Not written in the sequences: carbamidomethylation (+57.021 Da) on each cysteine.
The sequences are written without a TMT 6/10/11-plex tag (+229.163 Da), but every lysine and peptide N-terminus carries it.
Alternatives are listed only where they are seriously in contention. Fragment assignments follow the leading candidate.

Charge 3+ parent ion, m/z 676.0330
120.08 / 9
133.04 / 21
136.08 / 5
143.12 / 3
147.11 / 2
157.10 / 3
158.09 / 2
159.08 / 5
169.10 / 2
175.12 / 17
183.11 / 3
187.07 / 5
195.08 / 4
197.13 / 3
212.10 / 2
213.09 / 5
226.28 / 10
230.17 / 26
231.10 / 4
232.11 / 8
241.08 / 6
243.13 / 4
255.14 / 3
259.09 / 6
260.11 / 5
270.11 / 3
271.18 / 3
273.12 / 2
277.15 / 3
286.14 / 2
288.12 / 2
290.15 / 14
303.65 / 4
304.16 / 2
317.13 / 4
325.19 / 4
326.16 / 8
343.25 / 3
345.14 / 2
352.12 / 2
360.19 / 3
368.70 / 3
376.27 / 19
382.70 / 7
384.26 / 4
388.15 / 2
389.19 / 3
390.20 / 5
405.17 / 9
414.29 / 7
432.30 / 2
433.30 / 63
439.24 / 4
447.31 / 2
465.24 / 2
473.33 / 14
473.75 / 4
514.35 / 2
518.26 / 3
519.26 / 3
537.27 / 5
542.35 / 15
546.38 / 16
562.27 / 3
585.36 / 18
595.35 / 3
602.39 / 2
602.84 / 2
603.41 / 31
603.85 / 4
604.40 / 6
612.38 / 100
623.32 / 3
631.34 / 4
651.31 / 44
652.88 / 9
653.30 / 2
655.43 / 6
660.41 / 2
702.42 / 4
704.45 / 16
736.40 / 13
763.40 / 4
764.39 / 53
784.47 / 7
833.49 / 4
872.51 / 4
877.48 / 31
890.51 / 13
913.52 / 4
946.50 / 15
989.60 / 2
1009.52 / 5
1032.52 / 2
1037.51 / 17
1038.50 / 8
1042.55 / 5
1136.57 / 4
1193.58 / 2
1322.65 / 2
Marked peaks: y1 +K (376.27); y2 +G (433.30); y3 +L (546.38); y4 +G (603.41); y5 +T (704.45); y6 +E (833.49); y7 +G (890.51); y8 +V (989.60); b1 +C (390.20); b2 +F (537.27); b3 +N (651.31); b4 +I (764.39); b5 +L (877.48); b6 +C (1037.51); b7 +V (1136.57); b8 +G (1193.58); b9 +E (1322.65); y7-H2O (872.51); y12-H2O++ (736.40); b2-H2O (519.26); a3 (623.32); a6 (1009.52); internal VG (157.10); internal TG (159.08); internal GE (187.07); internal ET-H2O (213.09); internal ET (231.10); internal CV-CO (232.11); internal CV (260.11); internal GET-H2O (270.11); internal VGE (286.14); internal GET (288.12); internal CVG (317.13); internal GETG (345.14); imm(F) (120.08); imm(C(cam)) (133.04); intact tag (230.17)
Likeliest peptide: CFNILCVGETGLGK, low; else CFNILCVGETGIGK, low
Leucine and isoleucine cannot be told apart here.
Neutral mass: 2025.077 Da

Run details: The sample comes from Homo sapiens. The proteins underwent trypsin digestion. Spectra were acquired by HCD fragmentation; the instrument was Orbitrap Fusion.